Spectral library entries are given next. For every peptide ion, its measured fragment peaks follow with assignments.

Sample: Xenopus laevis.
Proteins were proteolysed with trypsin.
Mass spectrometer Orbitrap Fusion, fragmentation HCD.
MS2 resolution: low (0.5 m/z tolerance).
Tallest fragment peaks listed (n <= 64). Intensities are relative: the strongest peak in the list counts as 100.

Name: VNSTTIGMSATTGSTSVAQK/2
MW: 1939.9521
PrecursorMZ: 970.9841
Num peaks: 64
129.1 37 y1-H2O
147.2 13 y1
175.1 17
202.2 15
214.1 17 b2
258.1 15 y2-NH3
261.2 25
327.2 17
346.2 31 y3
347.2 16
372.1 16
386.2 23
389.2 25
414.1 14
467.3 19
468.2 16
485.2 17 b5-H2O
488.3 17
499.2 14
532.4 18 y5
533.3 9
574.2 12
580.3 14
581.3 12
598.2 13 b6-H2O
602.3 9
603.4 11
607.3 17
608.1 10
633.2 17 y6
716.4 11
720.5 23 y7
721.3 14 y7 isotope
722.2 10
728.3 16
777.4 17 y8
846.8 10
878.5 23 y9
879.5 11 y9 isotope
890.6 11
939.1 51
953.5 21
979.4 24 y10
1050.5 32 y11
1051.5 16 y11 isotope
1119.6 9 y12-H2O
1137.5 59 y12
1138.5 38 y12 isotope
1139.6 17
1170.9 13
1235.5 9
1268.7 12 y13
1269.6 15
1270.7 15
1308.8 9
1309.6 10
1325.6 86 y14
1326.7 100
1327.6 32
1328.5 9
1438.6 21 y15
1439.7 16 y15 isotope
1440.8 16
1539.8 10 y16
Match confidence: almost certain, 99%